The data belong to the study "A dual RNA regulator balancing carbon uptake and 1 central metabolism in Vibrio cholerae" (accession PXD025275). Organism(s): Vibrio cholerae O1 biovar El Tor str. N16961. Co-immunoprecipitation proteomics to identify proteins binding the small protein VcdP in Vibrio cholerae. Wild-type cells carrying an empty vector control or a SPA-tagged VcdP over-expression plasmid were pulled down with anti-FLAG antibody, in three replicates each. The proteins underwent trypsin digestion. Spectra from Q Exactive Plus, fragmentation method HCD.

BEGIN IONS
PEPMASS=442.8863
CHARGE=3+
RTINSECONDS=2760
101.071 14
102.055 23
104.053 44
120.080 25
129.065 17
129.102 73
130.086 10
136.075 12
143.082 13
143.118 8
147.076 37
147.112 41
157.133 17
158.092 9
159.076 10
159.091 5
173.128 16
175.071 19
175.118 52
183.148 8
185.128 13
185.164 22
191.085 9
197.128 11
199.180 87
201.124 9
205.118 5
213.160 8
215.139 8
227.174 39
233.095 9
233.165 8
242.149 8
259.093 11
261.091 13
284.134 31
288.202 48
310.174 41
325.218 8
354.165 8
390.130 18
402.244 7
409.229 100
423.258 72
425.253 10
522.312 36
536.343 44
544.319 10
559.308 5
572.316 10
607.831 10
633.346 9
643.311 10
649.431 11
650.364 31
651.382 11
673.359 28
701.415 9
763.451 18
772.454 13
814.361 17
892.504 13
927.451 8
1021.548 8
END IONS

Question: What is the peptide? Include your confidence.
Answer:
#1 SSMEEIQLPHR (very high, 99%)

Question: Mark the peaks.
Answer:
- imm(Q), 101.071
- imm(E), 102.055
- imm(M), 104.053
- a2, 147.076
- y1-NH3, 158.092
- b2, 175.071
- y1, 175.118
- y3²⁺, 205.118
- internal MEE, 390.130
- y3, 409.229
- y4, 522.312
- y5-NH3, 633.346
- y6, 763.451
- y7, 892.504
- y8, 1021.548

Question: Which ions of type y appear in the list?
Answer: y1, y3, y4, y6, y7 and y8.

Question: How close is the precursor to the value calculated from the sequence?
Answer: Theory gives m/z 442.8872; the error is then -2.0 ppm.

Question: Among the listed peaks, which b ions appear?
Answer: b2.